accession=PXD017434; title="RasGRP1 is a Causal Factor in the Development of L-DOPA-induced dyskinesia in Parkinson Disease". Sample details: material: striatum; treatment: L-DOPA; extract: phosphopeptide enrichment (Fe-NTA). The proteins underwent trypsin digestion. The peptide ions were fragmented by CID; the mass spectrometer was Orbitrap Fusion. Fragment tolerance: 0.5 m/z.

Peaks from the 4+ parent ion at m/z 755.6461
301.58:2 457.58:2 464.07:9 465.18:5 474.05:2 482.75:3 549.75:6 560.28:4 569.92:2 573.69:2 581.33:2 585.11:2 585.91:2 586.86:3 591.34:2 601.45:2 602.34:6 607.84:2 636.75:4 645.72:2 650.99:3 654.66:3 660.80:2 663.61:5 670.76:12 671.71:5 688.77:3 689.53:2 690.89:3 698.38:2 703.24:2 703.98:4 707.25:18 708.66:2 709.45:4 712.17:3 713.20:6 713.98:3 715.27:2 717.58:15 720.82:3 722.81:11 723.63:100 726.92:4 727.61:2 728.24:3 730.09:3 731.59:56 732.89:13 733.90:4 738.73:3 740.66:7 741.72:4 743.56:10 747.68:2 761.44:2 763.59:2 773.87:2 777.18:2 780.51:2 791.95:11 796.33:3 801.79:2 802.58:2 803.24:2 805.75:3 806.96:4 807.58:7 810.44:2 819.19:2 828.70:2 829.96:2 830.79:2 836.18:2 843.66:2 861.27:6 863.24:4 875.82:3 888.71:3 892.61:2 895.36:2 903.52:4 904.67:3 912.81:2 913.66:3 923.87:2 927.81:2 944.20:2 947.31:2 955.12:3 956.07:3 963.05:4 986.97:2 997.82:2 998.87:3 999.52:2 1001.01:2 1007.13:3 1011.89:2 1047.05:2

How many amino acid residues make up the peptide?
Residues: 21.

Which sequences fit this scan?
(tmt)-IMAPPERDMS(ph)PSEGDVAPPK(tmt)K(tmt), 98%

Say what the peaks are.
y10 2+ at 743.56, y11 2+ at 791.95, b10-H3PO4 2+ at 670.76, p-H3PO4 4+ at 731.59

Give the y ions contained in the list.
y10 and y11.

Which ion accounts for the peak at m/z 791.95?
The m/z 791.95 peak is y11 2+, meaning the last 11 residues (PSEGDVAPPKK), charge 2+.